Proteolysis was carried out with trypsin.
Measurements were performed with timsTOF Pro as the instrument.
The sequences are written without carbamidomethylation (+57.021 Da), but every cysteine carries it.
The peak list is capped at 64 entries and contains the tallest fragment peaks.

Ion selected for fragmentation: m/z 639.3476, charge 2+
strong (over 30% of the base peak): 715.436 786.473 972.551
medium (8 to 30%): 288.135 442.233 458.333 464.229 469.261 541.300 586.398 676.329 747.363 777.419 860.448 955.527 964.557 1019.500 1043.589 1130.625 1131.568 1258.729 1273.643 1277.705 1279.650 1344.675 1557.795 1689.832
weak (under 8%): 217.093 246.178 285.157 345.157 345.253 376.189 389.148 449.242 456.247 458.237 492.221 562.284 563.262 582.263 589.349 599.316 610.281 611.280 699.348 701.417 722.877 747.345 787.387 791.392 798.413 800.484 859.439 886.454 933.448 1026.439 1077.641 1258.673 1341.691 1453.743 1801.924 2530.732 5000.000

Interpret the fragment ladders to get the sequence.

The precursor ion (m/z 639.3476, charge 2+) has a neutral mass of 1276.681 Da.

Beginning at water plus a proton (19.018), read the y ions from the C-terminus:
y2 246.178: +227.160 = a gap consistent with K + V
y3 345.253: +99.075 = V
y4 458.333: +113.080 = L/I
y5 586.398: +128.065 = Q
y6 715.436: +129.038 = E
y7 786.473: +71.037 = A
y8 972.551: +186.078 = W
y9 1043.589: +71.038 = A
y10 1130.625: +87.036 = S
From the final y ion to the whole peptide (MH+): 147.06 = F

b ions in order from the N-terminus, measured from a proton (1.007):
b? 492.221: +491.214 = a gap, not read here
b? 563.262: +71.041 = A
b? 933.448: +370.186 = a gap, not read here
b? 1131.568: +198.120 = a gap consistent with P + T, or V + V
Delta (MH+ - H2O - last b): 128.11 = K

Between the cleavages of b 1131.568 and y 246.178, by the precursor mass: 99.05 = V

FSAWAEQIVVK matches; calculated mass 1276.682 Da. These steps cannot tell L from I.

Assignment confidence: 99%
Fragment assignments: b2-18 (217.093), y2 (246.178), b3-18 (288.135), SAW internal (345.157), y3 (345.253), AEQI internal (442.233), y4 (458.333), a4 (464.229), b4 (492.221), b5 (563.262), y5 (586.398), y6 (715.436), y7 (786.473), b8 (933.448), y8-17 (955.527), y8 (972.551), y9 (1043.589), y10 (1130.625), b10 (1131.568)